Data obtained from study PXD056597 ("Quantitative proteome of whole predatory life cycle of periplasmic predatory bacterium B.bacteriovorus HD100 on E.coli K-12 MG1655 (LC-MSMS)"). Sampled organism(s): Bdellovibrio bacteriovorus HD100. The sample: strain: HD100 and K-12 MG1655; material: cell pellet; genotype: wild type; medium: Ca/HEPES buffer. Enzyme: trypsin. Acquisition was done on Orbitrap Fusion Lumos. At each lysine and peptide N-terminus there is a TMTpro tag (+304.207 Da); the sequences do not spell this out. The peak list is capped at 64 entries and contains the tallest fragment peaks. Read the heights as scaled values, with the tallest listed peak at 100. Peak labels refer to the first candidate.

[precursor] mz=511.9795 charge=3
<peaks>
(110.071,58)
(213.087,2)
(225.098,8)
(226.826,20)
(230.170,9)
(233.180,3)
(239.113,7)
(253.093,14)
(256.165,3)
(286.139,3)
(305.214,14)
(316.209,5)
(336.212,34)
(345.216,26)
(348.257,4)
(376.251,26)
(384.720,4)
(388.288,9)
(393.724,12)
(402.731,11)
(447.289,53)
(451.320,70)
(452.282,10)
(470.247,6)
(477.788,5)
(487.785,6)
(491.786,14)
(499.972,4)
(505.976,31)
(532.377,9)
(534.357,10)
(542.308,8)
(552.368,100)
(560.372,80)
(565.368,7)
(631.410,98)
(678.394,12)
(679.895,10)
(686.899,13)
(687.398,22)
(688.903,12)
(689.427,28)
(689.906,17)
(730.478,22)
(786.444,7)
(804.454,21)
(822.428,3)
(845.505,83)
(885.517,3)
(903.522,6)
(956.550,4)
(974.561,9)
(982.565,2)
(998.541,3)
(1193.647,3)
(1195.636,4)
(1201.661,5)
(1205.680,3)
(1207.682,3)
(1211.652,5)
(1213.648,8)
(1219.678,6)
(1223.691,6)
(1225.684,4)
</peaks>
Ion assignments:
m/z 451.320: y1
m/z 552.368: y2
m/z 689.427: y3
m/z 345.216: y3(2+)
m/z 804.454: y4
m/z 402.731: y4(2+)
m/z 903.522: y5
m/z 974.561: y6
m/z 487.785: y6(2+)
m/z 376.251: b1
m/z 447.289: b2
m/z 560.372: b3
m/z 631.410: b4
m/z 730.478: b5
m/z 845.505: b6
m/z 982.565: b7
m/z 491.786: b7(2+)
m/z 542.308: b8(2+)
m/z 534.357: y2-18
m/z 336.212: y3-18(2+)
m/z 786.444: y4-18
m/z 393.724: y4-18(2+)
m/z 885.517: y5-18
m/z 956.550: y6-18
m/z 348.257: a1
m/z 532.377: a3
m/z 505.976: p-18(3+)
m/z 225.098: DH-28 internal
m/z 239.113: HT internal
m/z 253.093: DH internal
m/z 256.165: ALA internal
m/z 286.139: AVD internal
m/z 110.071: Imm-H
m/z 305.214: cleaved tag
Peptide: AALAVDHTK
Match confidence: 99%
Elemental formula: C56[13C]14H118N14[15N]4O19
Precursor mass error: -0.3 ppm
Matched intensity: 80%
Bond coverage: 8 of 8
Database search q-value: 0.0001
Source protein: Porin domain-containing protein (Bd1015, Q6MP51)
Position in protein: 323-331
Species: Bdellovibrio bacteriovorus
Measured neutral mass: 1532.917 Da
Stretches of unproven order: none